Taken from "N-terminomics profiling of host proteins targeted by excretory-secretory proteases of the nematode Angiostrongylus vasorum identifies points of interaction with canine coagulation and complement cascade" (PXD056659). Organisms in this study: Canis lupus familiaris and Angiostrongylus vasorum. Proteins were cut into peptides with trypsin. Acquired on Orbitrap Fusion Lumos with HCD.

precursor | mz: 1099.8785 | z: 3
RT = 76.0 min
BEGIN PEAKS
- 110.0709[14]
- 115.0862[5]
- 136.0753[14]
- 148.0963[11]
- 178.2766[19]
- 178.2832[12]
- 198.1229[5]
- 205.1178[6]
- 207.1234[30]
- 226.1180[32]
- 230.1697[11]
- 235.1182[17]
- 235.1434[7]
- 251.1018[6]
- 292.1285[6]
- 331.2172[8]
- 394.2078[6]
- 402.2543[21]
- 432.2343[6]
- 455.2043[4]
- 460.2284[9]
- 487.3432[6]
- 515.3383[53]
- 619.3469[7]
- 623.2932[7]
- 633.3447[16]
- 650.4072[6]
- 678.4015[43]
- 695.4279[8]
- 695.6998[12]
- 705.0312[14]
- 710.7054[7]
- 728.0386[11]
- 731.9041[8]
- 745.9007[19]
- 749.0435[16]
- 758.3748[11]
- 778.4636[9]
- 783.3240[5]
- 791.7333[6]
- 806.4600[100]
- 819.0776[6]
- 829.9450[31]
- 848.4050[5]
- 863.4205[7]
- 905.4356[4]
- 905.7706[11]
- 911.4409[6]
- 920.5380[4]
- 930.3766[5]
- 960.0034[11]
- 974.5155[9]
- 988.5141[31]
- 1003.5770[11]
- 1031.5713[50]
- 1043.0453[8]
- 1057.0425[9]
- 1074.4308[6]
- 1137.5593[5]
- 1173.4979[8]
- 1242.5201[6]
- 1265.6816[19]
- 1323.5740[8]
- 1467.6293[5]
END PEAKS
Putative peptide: (+229.16)-TAIYQPQPHPQPAPYGHC(+57.02)VTDSGVVYSV [0.90]
Mass error: +0.3 ppm; Backbone bonds with an ion: 13 of 27; Precursor neutral mass: 3296.614 Da; Termini: one end was not made by the enzyme; Stretches of unproven order: P6-Q7, P8-H9, P10-Q11, P12-A13, P14-Y15, C18-Y26, S27-V28
Identified fragments: [(205.12, "y2"), (331.22, "b1"), (402.25, "b2"), (515.34, "b3"), (678.40, "b4"), (806.46, "b5"), (1031.57, "b7"), (1265.68, "b9"), (633.34, "b9 2+"), (745.90, "b11 2+"), (829.95, "b13 2+"), (960.00, "b15 2+"), (988.51, "b16 2+"), (1057.04, "b17 2+"), (487.34, "a3"), (650.41, "a4"), (778.46, "a5"), (1003.58, "a7"), (198.12, "internal QP-CO"), (207.12, "internal PH-CO"), (226.12, "internal QP"), (235.12, "internal PH"), (251.10, "internal YS"), (292.13, "internal YQ"), (394.21, "internal PQPA"), (455.20, "internal PYGH"), (460.23, "internal PQPH"), (623.29, "internal PAPYGH"), (110.07, "imm(H)"), (136.08, "imm(Y)"), (230.17, "whole tag")]